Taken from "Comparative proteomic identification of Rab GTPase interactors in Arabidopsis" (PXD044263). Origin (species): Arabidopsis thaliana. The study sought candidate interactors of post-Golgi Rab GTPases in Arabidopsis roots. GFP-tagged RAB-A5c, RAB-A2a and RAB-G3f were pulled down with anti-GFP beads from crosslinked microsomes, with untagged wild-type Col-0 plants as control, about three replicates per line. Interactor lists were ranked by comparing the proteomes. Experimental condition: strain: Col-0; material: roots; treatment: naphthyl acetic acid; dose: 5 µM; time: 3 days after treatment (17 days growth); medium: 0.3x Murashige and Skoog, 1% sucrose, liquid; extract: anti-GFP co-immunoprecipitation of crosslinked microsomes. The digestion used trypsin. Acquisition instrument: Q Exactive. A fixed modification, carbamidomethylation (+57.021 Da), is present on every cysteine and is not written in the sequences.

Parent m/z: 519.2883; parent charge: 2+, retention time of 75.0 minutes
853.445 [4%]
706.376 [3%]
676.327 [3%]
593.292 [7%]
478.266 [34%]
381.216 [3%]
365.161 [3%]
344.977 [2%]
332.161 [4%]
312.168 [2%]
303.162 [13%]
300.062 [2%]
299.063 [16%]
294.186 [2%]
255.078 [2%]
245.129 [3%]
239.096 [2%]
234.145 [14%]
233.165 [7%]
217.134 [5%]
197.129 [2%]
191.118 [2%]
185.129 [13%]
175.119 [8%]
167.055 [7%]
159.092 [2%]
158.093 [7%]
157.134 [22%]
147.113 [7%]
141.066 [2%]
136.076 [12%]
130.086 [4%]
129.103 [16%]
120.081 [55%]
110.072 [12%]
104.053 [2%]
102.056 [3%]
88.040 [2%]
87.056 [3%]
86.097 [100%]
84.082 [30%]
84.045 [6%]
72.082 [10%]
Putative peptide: LAFIDPFSK (prob. 99%)
PTMs: none; Formula: C51H76N10O13; Error: +2.6 ppm; Backbone bonds with an ion: 7 of 8; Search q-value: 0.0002; Observed mass: 1036.562 Da; Residues the ladder does not order: L1-A2
Matched peaks: K-NH3 immonium = 84.082, L/I immonium = 86.097, D immonium = 88.040, F immonium = 120.081, y1-H2O = 129.103, y1-NH3 = 130.086, y1 = 147.113, a2 = 157.134, b2 = 185.129, internal-PF-CO = 217.134, y2 = 234.145, internal-PF = 245.129, internal-PFS = 332.161, y3 = 381.216, y4 = 478.266, y5 = 593.292, y6 = 706.376, y7 = 853.445